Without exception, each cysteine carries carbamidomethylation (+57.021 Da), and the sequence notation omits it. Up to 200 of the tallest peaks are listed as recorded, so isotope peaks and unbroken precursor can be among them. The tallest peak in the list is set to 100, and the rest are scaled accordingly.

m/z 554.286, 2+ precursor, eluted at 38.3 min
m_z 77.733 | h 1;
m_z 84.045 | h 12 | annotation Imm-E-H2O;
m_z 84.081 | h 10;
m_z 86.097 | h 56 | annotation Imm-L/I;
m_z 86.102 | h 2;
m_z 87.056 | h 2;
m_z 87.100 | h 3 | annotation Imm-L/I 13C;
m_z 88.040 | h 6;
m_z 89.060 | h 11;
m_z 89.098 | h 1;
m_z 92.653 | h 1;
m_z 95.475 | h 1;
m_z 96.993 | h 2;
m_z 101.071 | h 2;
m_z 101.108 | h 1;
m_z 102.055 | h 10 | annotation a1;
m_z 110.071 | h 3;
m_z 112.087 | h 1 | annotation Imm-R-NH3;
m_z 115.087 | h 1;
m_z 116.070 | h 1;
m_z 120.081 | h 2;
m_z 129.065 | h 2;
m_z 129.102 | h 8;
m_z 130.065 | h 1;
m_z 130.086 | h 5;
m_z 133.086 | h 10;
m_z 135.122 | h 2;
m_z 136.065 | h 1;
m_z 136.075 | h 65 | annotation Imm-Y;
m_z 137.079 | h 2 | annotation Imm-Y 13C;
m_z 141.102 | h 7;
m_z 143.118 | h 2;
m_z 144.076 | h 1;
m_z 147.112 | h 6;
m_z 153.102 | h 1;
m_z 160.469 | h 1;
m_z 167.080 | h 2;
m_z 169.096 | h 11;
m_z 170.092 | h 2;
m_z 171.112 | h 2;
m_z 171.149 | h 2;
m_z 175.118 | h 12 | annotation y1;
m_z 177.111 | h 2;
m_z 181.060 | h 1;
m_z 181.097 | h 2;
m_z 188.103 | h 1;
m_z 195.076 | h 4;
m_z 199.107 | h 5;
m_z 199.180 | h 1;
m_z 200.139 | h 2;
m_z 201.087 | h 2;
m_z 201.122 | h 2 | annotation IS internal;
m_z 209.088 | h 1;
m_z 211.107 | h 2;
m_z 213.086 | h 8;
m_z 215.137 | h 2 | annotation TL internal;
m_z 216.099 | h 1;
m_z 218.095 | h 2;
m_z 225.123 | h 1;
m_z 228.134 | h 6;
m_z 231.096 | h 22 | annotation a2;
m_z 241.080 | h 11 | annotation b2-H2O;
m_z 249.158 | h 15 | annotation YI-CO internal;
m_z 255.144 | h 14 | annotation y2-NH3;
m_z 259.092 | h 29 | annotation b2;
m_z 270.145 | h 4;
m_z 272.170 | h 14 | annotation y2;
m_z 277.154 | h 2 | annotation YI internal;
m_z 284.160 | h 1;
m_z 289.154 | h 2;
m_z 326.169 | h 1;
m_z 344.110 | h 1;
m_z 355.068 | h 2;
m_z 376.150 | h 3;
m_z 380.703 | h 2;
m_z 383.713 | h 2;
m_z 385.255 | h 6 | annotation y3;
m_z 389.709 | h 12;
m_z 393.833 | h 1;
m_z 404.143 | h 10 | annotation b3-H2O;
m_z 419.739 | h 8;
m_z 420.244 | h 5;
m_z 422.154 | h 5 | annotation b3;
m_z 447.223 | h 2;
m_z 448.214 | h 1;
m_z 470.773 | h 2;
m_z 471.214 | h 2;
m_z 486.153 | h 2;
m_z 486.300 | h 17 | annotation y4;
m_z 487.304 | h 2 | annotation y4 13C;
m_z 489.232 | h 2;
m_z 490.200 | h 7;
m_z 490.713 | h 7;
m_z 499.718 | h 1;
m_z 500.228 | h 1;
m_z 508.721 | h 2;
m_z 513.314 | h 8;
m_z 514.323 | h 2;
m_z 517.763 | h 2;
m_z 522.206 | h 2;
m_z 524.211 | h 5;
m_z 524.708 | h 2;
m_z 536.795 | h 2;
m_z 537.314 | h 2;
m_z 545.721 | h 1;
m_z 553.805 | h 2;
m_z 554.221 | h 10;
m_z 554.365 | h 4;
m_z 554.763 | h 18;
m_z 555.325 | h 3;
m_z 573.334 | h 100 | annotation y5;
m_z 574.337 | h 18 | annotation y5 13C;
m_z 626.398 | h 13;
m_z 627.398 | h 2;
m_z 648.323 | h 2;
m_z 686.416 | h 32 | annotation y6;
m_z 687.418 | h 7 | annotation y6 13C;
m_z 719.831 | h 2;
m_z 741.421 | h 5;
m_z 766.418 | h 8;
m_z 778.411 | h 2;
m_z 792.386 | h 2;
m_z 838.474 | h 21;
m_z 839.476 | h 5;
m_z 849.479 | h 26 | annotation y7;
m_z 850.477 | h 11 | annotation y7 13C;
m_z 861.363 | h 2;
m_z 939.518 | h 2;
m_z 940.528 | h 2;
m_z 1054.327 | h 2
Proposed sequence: EEYISTLPR (99%)
Theoretical neutral mass: 1106.5608 Da
Intensity explained: 58%
Taxon: Mus musculus
Residues whose order the peaks leave open: none
Likely also present: APTPDLPIQR (2+), giving b2 169.096, b3 270.145, y4 513.314, y5 626.398, y6 741.421, y7 838.474, y8 939.518

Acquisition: Organism: Mus musculus. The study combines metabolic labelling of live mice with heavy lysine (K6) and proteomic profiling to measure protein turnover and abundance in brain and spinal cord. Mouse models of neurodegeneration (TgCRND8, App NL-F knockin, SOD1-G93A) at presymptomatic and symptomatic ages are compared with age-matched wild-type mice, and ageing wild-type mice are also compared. Recorded for this sample: medium: heavy lysine (13C6-lysine) diet. The digest was prepared with trypsin. Peptides were fragmented with HCD and the spectra were recorded on Q Exactive.